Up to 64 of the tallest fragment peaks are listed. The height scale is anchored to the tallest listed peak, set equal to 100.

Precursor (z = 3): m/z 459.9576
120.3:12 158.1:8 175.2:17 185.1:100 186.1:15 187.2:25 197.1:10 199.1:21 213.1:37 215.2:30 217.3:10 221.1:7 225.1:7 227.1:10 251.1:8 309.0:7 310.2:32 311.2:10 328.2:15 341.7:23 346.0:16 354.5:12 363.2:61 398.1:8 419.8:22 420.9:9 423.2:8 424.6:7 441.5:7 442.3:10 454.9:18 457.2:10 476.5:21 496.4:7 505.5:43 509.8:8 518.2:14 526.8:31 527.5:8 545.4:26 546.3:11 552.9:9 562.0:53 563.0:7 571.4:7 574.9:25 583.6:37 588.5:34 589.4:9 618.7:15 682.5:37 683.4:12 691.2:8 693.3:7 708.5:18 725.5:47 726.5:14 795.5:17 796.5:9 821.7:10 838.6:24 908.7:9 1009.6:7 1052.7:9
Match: VLITLLHELK[Carbamyl]R [fairly confident, 90%]
Elemental formula: C63H112N18O16; Backbone bonds with an ion: 7 of 10; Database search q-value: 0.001
Assigned peaks:
158.1: y1-NH3
175.2: y1
185.1: a2
213.1: b2
363.2: y5^2
419.8: y6^2
441.5: y3-H2O
442.3: y3-NH3
476.5: y7^2
526.8: y8^2
571.4: y4-NH3
583.6: y9^2
588.5: y4
589.4: y4 13C
725.5: y5
726.5: y5 13C
838.6: y6
1052.7: y8

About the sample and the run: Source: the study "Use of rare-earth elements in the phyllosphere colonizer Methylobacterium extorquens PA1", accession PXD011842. Sample species: Methylorubrum extorquens PA1. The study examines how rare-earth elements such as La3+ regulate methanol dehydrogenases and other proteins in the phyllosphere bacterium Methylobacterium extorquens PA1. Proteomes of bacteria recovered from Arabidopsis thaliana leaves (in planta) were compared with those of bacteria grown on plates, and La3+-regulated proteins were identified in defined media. Conditions of this sample: strain: PA1; material: bacterial cells. The digesting enzyme was trypsin. Data were collected with HCD fragmentation on Orbitrap Fusion. The fragment scans are low resolution (about ±0.5 m/z).